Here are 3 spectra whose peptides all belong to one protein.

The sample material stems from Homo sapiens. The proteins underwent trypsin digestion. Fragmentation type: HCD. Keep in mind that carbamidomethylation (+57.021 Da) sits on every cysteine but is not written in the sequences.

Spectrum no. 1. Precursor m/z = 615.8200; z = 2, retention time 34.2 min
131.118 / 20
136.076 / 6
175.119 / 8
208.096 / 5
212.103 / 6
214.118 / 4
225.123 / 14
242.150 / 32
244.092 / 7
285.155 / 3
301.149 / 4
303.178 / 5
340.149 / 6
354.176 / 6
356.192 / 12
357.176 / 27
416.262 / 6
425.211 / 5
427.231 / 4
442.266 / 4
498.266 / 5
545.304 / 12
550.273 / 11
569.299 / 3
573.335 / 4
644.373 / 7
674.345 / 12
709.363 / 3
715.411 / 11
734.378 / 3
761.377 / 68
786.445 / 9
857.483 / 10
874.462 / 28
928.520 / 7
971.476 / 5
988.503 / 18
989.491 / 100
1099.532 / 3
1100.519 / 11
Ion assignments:
ion	m/z
y1	175.119
y2	303.178
y3	416.262
y4	545.304
y5	674.345
y6	761.377
y7	874.462
y8	989.491
b2	242.150
b3	357.176
y8-H2O	971.476
y9-H2O	1099.532
y9-NH3	1100.519
y9-H2O^2	550.273
b2-NH3	225.123
b3-NH3	340.149
int(QN[Deamidated])	244.092
Peptide call: LQN[Deamidated]ISEELQR, 99%

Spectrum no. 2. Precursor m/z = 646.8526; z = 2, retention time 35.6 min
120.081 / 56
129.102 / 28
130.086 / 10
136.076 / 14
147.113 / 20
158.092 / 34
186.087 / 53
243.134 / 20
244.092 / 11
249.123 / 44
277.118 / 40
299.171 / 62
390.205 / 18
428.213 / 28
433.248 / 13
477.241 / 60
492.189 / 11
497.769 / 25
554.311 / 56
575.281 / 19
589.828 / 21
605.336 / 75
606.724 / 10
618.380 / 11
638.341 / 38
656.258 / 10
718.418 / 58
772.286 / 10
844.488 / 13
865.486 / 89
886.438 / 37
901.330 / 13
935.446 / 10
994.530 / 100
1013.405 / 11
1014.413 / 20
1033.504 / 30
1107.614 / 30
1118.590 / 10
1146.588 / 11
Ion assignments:
ion	m/z
y3	390.205
y4	477.241
y5	605.336
y6	718.418
y7	865.486
y7^2	433.248
y8	994.530
y8^2	497.769
y9	1107.614
y9^2	554.311
y10^2	589.828
b2	186.087
b3	299.171
b4	428.213
b5	575.281
b10	1118.590
a2	158.092
prec-NH3^2	638.341
int(LE)	243.134
int(EF-CO)	249.123
int(EF)	277.118
immonium F	120.081
Peptide call: NALEFIKSQSR, 99%

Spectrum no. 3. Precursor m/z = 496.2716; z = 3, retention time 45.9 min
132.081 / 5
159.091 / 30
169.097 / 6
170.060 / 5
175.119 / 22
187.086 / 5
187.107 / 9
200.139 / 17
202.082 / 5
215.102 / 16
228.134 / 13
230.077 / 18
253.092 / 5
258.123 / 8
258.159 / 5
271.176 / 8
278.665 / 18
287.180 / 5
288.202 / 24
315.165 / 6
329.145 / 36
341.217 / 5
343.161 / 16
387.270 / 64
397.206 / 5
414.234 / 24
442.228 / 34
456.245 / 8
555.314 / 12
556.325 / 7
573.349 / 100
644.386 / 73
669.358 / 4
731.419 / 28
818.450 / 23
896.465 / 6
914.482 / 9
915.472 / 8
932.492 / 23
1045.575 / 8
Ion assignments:
ion	m/z
y1	175.119
y2	288.202
y3	387.270
y4	573.349
y4^2	287.180
y5	644.386
y6	731.419
y7	818.450
y8	932.492
y9	1045.575
b2	215.102
b3	329.145
b4	442.228
b5	555.314
b6	669.358
y2-NH3	271.176
y4-NH3	556.325
y4-NH3^2	278.665
y8-H2O	914.482
y8-NH3	915.472
a2	187.107
a4	414.234
int(NI-CO)	200.139
int(NS)	202.082
int(NI)	228.134
int(DN)	230.077
int(AW)	258.123
int(INS)	315.165
int(NII)	341.217
int(DNI)	343.161
int(DNII)	456.245
immonium W	159.091
Peptide call: VDNIINSSAWVIR, 99%

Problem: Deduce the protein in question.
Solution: C-type lectin domain family 12 member A (CLEC12A, Q5QGZ9).

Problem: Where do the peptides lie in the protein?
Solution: LQNISEELQR (78-87), NALEFIKSQSR (175-185), VDNIINSSAWVIR (205-217).

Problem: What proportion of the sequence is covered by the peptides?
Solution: They cover 34 of 265 residues (13%).